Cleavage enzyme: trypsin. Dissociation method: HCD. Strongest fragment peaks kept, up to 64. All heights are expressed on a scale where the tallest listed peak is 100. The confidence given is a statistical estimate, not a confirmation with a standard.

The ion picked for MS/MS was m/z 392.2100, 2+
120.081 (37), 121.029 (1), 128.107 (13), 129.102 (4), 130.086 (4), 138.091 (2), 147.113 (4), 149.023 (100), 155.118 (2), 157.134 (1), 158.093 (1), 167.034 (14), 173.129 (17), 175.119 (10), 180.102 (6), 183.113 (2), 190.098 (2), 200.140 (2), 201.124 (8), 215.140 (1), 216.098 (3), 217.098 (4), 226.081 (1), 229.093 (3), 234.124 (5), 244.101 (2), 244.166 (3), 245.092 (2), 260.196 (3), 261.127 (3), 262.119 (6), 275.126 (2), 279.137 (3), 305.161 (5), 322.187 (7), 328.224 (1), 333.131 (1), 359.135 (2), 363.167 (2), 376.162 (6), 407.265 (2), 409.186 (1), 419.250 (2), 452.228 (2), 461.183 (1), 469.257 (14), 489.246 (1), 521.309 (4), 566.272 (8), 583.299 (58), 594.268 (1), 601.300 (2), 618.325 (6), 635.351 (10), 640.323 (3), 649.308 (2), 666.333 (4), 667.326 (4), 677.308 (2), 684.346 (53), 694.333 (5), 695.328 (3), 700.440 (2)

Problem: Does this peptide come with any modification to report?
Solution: No, there is none to report.

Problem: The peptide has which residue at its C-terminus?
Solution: R, arginine.

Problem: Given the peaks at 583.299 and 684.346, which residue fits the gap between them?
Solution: A difference of 101.047 is observed; it matches threonine (T), residue mass 101.048.

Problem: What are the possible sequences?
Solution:
1) VTNFFR | 0.99

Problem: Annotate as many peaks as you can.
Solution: 175.119: y1, 322.187: y2, 469.257: y3, 583.299: y4, 684.346: y5, 201.124: b2, 158.093: y1-NH3, 305.161: y2-NH3, 452.228: y3-NH3, 566.272: y4-NH3, 666.333: y5-H2O, 667.326: y5-NH3, 183.113: b2-H2O, 173.129: a2, 216.098: int TN, 234.124: int NF-CO, 262.119: int NF, 363.167: int TNF, 409.186: int NFF, 120.081: immonium F

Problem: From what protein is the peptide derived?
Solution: TBC1 domain family member 17 (TBC1D17, Q9HA65), residues 230 to 235.

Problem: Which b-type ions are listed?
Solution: b2.

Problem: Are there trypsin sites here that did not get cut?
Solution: No missed cleavages.